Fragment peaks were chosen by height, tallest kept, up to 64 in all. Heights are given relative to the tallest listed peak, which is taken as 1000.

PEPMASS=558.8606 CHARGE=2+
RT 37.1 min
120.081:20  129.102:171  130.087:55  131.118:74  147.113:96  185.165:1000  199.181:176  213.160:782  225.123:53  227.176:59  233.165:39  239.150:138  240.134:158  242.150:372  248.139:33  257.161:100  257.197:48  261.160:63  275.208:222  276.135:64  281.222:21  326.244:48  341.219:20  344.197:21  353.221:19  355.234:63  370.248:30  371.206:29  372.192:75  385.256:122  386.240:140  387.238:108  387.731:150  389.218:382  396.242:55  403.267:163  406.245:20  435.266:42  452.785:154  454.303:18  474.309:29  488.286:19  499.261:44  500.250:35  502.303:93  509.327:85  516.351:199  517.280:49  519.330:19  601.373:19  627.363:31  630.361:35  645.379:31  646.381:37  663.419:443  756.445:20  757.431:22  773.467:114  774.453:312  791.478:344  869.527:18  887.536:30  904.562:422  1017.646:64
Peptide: VLIQFLQKK (prob. 0.99)
Modified residues: none; Calculated monoisotopic mass: 1115.7067 Da; Error: -0.0 ppm; Cleavages seen: 8 of 8; Measured neutral mass: 1115.707 Da; Stretches of unproven order: none
Assigned peaks: y1+ (147.113); y2+ (275.208); y3+ (403.267); y4+ (516.351); y5+ (663.419); y6+ (791.478); y6++ (396.242); y7+ (904.562); y7++ (452.785); y8+ (1017.646); y8++ (509.327); b2+ (213.160); b3+ (326.244); b4+ (454.303); b5+ (601.373); y1-H2O+ (129.102); y1-NH3+ (130.087); y2-H2O+ (257.197); y3-H2O+ (385.256); y3-NH3+ (386.240); y6-NH3+ (774.453); y6-NH3++ (387.731); y7-NH3+ (887.536); a2+ (185.165); int LI-CO (199.181); int LI (227.176); int FL-CO (233.165); int IQ (242.150); int QF-CO (248.139); int QK (257.161); int FL (261.160); int QF (276.135); int LIQ (355.234); int LQK (370.248); int IQF (389.218); int LIQF (502.303); int QFLQ (517.280); immonium F (120.081)

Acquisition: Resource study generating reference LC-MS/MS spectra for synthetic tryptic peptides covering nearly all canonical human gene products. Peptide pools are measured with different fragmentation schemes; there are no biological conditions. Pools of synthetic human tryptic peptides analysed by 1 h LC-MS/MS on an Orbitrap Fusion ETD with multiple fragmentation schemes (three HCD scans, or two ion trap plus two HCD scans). Recorded for this sample: run type: standard. Precursor fragmentation: HCD. Sample: chemically synthesised peptides.